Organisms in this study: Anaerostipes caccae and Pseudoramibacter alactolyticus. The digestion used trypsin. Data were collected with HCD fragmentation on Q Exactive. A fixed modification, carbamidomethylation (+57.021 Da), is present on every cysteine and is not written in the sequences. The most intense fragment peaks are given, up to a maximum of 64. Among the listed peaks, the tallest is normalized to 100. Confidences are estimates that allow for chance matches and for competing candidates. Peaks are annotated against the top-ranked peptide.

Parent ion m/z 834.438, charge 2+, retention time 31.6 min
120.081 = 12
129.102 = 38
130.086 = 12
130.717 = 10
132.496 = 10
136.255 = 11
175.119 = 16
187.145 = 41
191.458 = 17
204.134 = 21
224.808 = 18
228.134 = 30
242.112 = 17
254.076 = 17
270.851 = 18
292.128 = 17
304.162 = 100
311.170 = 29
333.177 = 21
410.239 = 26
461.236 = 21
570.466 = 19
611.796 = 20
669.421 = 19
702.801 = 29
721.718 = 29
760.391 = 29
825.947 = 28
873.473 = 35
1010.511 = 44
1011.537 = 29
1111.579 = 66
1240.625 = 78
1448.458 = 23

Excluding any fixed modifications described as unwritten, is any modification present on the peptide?
None.

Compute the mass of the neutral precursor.
Result 1666.861 Da; calc: (m/z − 1.00728) × 2.

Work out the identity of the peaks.
175.119: y1 | 304.162: y2 | 760.391: y6 | 873.473: y7 | 1010.511: y8 | 1111.579: y9 | 1240.625: y10 | 228.134: b2 | 611.796: y10-H2O 2+ | 311.170: b3-H2O | 410.239: b4-H2O

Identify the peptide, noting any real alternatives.
LNTVETHLVEIDER
Match confidence: 99%
Other candidates: none found

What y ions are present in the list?
y1, y2, y6, y7, y8, y9 and y10.

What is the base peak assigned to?
m/z 304.162 is due to y2, that is, the last 2 residues (ER), charge 1+.